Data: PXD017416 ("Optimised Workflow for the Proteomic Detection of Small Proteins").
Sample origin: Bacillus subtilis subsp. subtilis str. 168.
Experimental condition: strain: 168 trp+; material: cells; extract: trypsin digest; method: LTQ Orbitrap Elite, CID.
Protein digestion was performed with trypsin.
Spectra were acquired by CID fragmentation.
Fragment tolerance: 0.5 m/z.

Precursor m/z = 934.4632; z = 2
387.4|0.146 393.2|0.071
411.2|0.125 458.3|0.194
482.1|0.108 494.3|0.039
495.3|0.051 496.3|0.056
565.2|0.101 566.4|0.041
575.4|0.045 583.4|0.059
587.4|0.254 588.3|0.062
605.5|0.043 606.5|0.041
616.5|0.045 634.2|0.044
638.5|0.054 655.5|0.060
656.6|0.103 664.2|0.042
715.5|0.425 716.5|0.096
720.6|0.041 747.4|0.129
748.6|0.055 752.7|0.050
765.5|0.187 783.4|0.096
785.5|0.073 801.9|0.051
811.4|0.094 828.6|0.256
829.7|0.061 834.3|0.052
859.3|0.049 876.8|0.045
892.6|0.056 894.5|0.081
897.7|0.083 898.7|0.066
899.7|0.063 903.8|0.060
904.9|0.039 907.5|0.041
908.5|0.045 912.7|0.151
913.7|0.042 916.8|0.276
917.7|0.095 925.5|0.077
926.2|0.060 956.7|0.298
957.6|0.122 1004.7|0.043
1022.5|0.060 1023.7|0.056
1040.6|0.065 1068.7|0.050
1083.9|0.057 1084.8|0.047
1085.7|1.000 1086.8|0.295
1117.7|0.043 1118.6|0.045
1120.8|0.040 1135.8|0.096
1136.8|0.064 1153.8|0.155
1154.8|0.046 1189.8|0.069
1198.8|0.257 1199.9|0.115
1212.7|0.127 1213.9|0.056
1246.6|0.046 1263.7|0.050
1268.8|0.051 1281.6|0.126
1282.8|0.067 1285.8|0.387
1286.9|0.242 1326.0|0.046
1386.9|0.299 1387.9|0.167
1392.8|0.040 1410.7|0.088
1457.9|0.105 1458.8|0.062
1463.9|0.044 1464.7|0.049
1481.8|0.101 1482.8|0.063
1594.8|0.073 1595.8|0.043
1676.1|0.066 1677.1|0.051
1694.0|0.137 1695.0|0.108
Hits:
1. C[Carbamidomethyl]SYATSIEQLQEALVR (confidence 0.99)
Mods: carbamidomethylation on C1
Theoretical neutral mass: 1866.9146 Da
Matched intensity: 67%
Bonds covered: 14 of 15
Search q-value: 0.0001
Source protein: Putative aminotransferase YugH (yugH, Q795M6)
Order not fixed by the main ion series: C1-S2
Fragment assignments: y9 (1085.7) | y6 (715.5) | y11 (1285.8) | y12 (1386.9) | y8 (956.7) | y9 iso1 (1086.8) | y10 (1198.8) | y7 (828.6) | y5 (587.4) | y11 iso1 (1286.9) | y4 (458.3) | b7-H2O (765.5) | y12 iso1 (1387.9) | b10 (1153.8) | y3 (387.4) | b15 (1694.0) | b11 (1281.6) | b3 (411.2) | y8 iso1 (957.6) | y10 iso1 (1199.9) | b15 iso1 (1695.0) | y13 (1457.9) | b13 (1481.8) | b5-H2O (565.2) | y6 iso1 (716.5) | b7 (783.4) | y14^2+ (811.4) | b12 (1410.7) | b8-H2O (894.5) | b14 (1594.8) | b3-H2O (393.2) | b11 iso1 (1282.8) | b9 (1040.6) | b13 iso1 (1482.8) | y13 iso1 (1458.8) | y5 iso1 (588.3) | y7 iso1 (829.7) | b9-H2O (1022.5) | b5 (583.4) | y11-NH3 (1268.8) | b11-H2O (1263.7) | y9-NH3 (1068.7) | b13-NH3 (1464.7) | b10 iso1 (1154.8) | b13-H2O (1463.9) | b14 iso1 (1595.8) | b12-H2O (1392.8)